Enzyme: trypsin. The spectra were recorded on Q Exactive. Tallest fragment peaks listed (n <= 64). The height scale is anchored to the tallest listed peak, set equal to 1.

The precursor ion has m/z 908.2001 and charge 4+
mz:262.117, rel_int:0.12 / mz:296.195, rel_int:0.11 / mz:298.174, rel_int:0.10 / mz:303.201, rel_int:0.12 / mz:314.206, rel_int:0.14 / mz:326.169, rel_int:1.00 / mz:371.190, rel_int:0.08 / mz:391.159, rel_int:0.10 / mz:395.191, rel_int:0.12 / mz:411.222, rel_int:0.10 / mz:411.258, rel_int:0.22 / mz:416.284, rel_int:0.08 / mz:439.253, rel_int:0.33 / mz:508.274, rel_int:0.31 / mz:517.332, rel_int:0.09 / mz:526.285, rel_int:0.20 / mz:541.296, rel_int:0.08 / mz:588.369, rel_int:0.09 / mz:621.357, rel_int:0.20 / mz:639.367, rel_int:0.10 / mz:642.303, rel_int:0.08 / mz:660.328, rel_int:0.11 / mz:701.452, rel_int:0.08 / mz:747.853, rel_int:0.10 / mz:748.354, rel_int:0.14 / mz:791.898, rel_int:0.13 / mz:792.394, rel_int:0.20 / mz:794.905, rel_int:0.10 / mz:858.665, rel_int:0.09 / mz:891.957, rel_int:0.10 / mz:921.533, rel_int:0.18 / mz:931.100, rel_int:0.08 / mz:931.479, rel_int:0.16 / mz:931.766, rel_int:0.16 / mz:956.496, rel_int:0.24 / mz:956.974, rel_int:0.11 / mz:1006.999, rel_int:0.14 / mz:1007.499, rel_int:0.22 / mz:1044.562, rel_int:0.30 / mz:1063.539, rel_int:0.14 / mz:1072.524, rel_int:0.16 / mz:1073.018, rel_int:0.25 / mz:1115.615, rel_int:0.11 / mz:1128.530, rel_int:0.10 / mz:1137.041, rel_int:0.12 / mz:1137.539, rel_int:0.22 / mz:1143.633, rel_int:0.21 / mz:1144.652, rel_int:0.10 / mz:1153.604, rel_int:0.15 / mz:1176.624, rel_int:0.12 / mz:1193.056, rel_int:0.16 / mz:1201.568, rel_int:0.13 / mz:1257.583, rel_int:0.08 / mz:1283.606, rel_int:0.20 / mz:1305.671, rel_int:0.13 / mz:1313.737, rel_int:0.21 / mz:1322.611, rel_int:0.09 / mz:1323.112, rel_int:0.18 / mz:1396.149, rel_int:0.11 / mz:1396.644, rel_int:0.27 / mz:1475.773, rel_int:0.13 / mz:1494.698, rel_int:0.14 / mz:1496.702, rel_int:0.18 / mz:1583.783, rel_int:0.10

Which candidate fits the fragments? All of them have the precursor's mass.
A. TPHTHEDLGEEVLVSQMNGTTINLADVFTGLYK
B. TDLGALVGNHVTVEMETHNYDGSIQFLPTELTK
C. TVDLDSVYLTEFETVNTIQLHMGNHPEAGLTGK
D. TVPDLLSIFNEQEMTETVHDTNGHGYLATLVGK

D, namely TVPDLLSIFNEQEMTETVHDTNGHGYLATLVGK. The number of matched b and y ions is 0 for A, 0 for B, 0 for C and 18 for D.

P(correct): 99%
Fragment assignments: {"int PDL": 326.17, "int PDLL": 439.25, "b5-H2O": 508.27, "y25++ 13C": 1396.64, "y20++ 13C": 1073.02, "y21++ 13C": 1137.54, "y19++ 13C": 1007.50, "b5": 526.29, "b6-H2O": 621.36, "y15++ 13C": 792.39, "y9": 921.53, "y24++ 13C": 1323.11, "y20++": 1072.52, "y19++": 1007.00, "int LLS": 314.21, "y15++": 791.90, "b4-H2O": 395.19, "y3": 303.20, "y21++": 1137.04, "int LLS-H2O": 296.20, "y11": 1115.62, "y25++": 1396.15, "y21-NH3++": 1128.53, "int FNE": 391.16, "b3": 298.17, "b6": 639.37, "y17++": 891.96, "y6": 588.37, "y5": 517.33, "y24++": 1322.61, "y7": 701.45, "y4": 416.28, "y25+++": 931.10}